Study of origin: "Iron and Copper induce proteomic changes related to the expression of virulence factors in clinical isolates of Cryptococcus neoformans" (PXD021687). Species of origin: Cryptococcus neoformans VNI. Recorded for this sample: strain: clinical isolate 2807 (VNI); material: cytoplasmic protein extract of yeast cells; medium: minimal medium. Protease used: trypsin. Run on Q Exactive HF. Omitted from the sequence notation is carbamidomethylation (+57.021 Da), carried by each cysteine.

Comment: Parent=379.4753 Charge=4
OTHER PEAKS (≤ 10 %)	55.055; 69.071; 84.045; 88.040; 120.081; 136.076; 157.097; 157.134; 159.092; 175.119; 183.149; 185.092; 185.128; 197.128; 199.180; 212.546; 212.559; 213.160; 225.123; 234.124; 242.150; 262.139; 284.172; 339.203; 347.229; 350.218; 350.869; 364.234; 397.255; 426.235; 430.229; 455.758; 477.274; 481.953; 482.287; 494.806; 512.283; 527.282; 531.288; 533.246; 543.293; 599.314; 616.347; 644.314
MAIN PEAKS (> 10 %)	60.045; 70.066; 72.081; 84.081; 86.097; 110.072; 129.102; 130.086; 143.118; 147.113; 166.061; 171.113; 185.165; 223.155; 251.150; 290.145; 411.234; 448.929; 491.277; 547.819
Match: AVLHIALRNPPADK (confident)
Mods: none | Monoisotopic mass: 1513.8729 Da | Precursor mass error: -0.5 ppm | Intensity explained: 76% | Bonds covered: 10 of 13 | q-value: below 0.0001 | Precursor neutral mass: 1513.872 Da | Stretches of unproven order: L7-N9, P11-A12
Fragment ions: 147.113 y1; 262.139 y2; 430.229 y4; 527.282 y5; 455.758 y8²⁺; 491.277 y9²⁺; 547.819 y10²⁺; 616.347 y11²⁺; 411.234 y11³⁺; 448.929 y12³⁺; 481.953 y13³⁺; 171.113 b2; 494.806 b9²⁺; 129.102 y1-H2O; 130.086 y1-NH3; 143.118 a2; 157.134 internal IA-CO; 185.128 internal IA; 185.165 internal VL-CO; 213.160 internal VL; 223.155 internal LH-CO; 251.150 internal LH; 350.218 internal VLH; 364.234 internal LHI; 70.066 imm P; 72.081 imm V; 84.081 imm K-NH3; 86.097 imm L/I; 88.040 imm D; 110.072 imm H; 482.287 y13³⁺ iso1
Probably mixed in: SPLQISDLHK [z=3] - 185.092 b2; 284.172 y2; 397.255 y3; 426.235 b4; 512.283 y4; 599.314 y5